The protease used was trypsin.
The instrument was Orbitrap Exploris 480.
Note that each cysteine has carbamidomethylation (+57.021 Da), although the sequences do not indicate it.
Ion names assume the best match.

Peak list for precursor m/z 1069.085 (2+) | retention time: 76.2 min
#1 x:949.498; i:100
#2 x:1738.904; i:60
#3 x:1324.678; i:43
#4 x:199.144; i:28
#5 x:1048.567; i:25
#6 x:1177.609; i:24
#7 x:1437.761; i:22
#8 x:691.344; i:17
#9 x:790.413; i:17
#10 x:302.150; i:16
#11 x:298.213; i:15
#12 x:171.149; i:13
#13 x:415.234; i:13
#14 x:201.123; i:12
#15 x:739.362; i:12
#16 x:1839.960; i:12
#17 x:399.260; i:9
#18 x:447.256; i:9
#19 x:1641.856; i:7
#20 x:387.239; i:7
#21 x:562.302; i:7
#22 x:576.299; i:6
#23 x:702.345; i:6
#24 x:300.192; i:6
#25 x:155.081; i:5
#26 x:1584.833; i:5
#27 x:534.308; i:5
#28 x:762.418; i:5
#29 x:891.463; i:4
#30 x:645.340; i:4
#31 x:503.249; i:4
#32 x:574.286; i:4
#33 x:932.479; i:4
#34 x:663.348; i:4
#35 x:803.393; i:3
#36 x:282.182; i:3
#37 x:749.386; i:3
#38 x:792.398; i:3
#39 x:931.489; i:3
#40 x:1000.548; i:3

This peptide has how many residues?
Length: 19 residues.

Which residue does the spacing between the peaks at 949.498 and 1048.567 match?
Here the gap is 99.069, a match for valine (V) with its residue mass of 99.068.

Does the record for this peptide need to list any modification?
Negative.

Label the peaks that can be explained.
y4 447.256; y5 576.299; y6 739.362; y8 949.498; y9 1048.567; y10 1177.609; y11 1324.678; y12 1437.761; y13 1584.833; y14 1641.856; y15 1738.904; y16 1839.960; b2 199.144; b3 298.213; b4 399.260; y8-H2O 931.489; y8-NH3 932.479; a2 171.149; PG internal 155.081; VT internal 201.123; VVT-H2O internal 282.182; VVT internal 300.192; PGF internal 302.150; PGFL internal 415.234; PIYE internal 503.249; PGFLF internal 562.302; PIYEA internal 574.286; PGFLFE internal 691.344; PIYEAQ internal 702.345

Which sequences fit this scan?
VVVTPGFLFEVPIYEAQTK, very high

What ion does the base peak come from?
At m/z 949.498: y8, corresponding to the last 8 residues (PIYEAQTK), charge 1+.